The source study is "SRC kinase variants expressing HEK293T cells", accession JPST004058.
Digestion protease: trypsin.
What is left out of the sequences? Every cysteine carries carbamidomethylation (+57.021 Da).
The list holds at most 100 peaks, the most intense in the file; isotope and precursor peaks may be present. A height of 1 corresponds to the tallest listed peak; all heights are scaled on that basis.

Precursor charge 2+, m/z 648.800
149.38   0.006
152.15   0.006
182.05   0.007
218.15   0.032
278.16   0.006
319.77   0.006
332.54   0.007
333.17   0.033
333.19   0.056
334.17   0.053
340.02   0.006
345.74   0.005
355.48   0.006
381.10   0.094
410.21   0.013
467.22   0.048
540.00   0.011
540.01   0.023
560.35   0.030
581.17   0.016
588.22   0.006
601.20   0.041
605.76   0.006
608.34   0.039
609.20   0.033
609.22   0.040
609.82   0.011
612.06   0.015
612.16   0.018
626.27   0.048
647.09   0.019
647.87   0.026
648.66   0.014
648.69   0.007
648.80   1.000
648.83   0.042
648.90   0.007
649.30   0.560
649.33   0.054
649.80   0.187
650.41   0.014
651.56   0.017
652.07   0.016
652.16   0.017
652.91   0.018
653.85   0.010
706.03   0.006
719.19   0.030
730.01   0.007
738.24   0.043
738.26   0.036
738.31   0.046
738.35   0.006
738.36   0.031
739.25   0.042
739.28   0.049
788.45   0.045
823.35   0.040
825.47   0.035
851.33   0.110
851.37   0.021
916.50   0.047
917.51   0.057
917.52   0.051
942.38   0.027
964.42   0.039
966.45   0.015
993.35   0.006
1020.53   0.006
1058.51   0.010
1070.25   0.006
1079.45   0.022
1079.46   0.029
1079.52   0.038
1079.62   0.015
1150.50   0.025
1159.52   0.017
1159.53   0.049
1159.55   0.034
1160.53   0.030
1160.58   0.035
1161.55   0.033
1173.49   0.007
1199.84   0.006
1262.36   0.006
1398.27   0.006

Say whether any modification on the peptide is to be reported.
Yes, the peptide carries phosphorylation on Y2.

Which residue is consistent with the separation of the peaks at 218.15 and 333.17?
It works out to 115.02, which fits aspartate (D) (residue mass 115.03).

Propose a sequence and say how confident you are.
#1 HY[Phospho]EVEILDAK [confident]

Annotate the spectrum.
[(218.15, "y2"), (333.17, "y3"), (381.10, "b2"), (601.20, "int(Y[Phospho]EVE)"), (609.20, "b4"), (648.80, "precursor^2"), (649.30, "precursor^2 13C"), (649.80, "precursor^2 13C2"), (738.26, "b5"), (851.33, "b6"), (916.50, "y8"), (964.42, "b7"), (1079.45, "b8"), (1150.50, "b9"), (1159.53, "y9"), (1160.53, "y9 13C")]

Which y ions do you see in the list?
y2, y3, y8 and y9.

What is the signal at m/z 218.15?
For m/z 218.15, the assignment is y2: the last 2 residues (AK), charge 1+.